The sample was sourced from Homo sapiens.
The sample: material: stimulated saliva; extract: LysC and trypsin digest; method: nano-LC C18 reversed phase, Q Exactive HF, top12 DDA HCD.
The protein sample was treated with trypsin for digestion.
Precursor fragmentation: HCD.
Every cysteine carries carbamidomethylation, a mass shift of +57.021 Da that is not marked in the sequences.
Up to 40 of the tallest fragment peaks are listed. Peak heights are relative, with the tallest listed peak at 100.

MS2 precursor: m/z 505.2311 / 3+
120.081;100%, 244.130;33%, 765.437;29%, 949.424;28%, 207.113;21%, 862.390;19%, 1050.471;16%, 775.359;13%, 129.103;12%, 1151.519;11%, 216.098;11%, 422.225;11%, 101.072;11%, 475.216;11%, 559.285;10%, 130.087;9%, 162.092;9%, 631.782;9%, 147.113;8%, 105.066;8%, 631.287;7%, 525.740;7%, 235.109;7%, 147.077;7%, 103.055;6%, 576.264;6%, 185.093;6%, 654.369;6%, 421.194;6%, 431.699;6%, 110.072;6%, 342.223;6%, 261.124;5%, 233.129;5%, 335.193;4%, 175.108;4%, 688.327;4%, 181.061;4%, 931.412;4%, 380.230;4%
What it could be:
#1 FSQTTSSSQ(deam)HSSTK (prob. 99%)
Modifications: deamidation on Q9
Theoretical neutral mass: 1512.6692 Da
Mass error: +1.5 ppm
Explained intensity: 72%
Ion assignments: 120.081 -> immonium F, 949.424 -> y9, 207.113 -> a2, 862.390 -> y8, 1050.471 -> y10, 775.359 -> y7, 129.103 -> y1-H2O, 1151.519 -> y11, 216.098 -> int(SQ), 422.225 -> y4, 101.072 -> immonium Q, 475.216 -> y9 2+, 559.285 -> y5, 130.087 -> y1-NH3, 631.782 -> y12-NH3 2+, 147.113 -> y1, 631.287 -> y12-H2O 2+, 525.740 -> y10 2+, 235.109 -> b2, 576.264 -> y11 2+, 431.699 -> y8 2+, 110.072 -> immonium H, 335.193 -> y3, 688.327 -> y6, 931.412 -> y9-H2O